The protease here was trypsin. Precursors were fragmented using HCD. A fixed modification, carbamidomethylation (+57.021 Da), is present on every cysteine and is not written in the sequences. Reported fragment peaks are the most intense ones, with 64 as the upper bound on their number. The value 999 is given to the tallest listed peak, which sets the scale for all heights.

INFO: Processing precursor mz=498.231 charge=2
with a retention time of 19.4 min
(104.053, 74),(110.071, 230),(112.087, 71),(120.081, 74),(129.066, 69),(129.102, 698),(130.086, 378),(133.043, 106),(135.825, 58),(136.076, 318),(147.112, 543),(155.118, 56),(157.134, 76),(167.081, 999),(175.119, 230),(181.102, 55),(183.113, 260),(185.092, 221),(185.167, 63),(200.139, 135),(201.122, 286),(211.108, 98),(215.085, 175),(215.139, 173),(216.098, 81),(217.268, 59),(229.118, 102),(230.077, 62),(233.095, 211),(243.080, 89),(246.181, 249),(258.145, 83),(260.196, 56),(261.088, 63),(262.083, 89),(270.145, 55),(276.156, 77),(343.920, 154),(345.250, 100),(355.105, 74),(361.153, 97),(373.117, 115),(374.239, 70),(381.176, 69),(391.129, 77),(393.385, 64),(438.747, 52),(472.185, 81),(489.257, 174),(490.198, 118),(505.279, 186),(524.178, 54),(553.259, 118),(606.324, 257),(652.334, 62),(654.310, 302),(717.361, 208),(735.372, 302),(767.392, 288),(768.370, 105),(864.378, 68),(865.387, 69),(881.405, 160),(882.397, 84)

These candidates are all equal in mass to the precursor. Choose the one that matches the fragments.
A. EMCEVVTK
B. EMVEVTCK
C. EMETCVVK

C fits best.

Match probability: 99%
Explained peaks: y1 +K (147.112), y2 +V (246.181), y3 +V (345.250), y4 +C (505.279), y5 +T (606.324), y6 +E (735.372), b2 +EM (261.088), y1-H2O (129.102), y1-NH3 (130.086), y6-H2O (717.361), b2-H2O (243.080), a2 (233.095), TCV internal (361.153), ETC-H2O internal (373.117), ETC internal (391.129), ETCV internal (490.198), imm M (104.053), imm C(cam) (133.043)